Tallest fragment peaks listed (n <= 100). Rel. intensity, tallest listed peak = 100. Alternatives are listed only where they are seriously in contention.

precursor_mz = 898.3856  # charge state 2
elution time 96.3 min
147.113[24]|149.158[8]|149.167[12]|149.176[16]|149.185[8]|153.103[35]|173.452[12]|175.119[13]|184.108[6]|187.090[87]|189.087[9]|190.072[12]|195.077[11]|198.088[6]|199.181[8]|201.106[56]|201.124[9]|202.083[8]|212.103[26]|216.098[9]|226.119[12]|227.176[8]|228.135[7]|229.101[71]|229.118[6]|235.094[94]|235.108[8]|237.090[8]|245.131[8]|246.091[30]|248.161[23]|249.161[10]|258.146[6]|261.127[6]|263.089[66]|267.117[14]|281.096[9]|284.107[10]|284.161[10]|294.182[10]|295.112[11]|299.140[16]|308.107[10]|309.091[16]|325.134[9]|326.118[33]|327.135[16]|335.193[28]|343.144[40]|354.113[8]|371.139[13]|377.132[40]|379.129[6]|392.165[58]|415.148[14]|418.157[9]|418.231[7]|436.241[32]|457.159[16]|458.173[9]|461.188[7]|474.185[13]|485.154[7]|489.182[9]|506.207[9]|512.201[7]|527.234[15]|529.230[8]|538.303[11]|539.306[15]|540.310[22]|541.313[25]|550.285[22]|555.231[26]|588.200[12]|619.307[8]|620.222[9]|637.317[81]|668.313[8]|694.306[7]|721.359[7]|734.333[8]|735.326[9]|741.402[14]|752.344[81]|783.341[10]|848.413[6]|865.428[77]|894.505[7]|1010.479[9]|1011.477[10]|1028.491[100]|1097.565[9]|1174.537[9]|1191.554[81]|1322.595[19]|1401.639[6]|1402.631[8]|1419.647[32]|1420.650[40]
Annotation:
ion	m/z
y1 +K	147.113
y2 +T	248.161
y3 +S	335.193
y4 +T	436.241
y5 +N	550.285
y6 +S	637.317
y7 +D	752.344
y8 +I	865.428
y9 +Y	1028.491
y10 +Y	1191.554
y11 +M	1322.595
y12 +P	1419.647
b2 +MM	263.089
b3 +N	377.132
b4 +P	474.185
y4-H2O	418.231
y6-H2O	619.307
y7-H2O	734.333
y9-H2O	1010.479
y10-NH3	1174.537
y12-H2O	1401.639
y12-NH3	1402.631
b4-NH3	457.159
b5-NH3	588.200
a2	235.094
internal NP-CO	184.108
internal TS	189.087
internal NT-H2O	198.088
internal PM-CO	201.106
internal ID-CO	201.124
internal SN	202.083
internal NP	212.103
internal NT	216.098
internal PM	229.101
internal ID	229.118
internal MN	246.091
internal MY-CO	267.117
internal MY	295.112
internal YY-CO	299.140
internal YY	327.135
internal MNP	343.144
internal PMY	392.165
internal DSNT	418.157
internal MYY	458.173
internal NPMY	506.207
internal PMYY	555.231
internal PMYYI	668.313
internal PMYYID	783.341
y9-H2O iso1	1011.477
y12 iso1	1420.650
Best candidate: MMNPMYYIDSNTSTK
Conf.: high, 99%
Modifications: none
Explained intensity: 69%
Bond coverage: 13 of 14
From protein: BD-FAE-like domain-containing protein (HMPREF0397_0259, D5RAM4)
Position in protein: 445-459
Taxon: Fusobacterium nucleatum
Neutral mass: 1794.757 Da
Order taken from the database: none

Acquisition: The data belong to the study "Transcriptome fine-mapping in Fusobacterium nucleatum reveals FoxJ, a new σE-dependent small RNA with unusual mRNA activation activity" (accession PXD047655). Organism(s): Fusobacterium nucleatum subsp. nucleatum ATCC 23726. The sample: strain: ATCC 23726; material: cells; genome: NZ_CP028109.1. Digestion enzyme: trypsin. The measurements used Orbitrap Fusion as the mass spectrometer and HCD for fragmentation.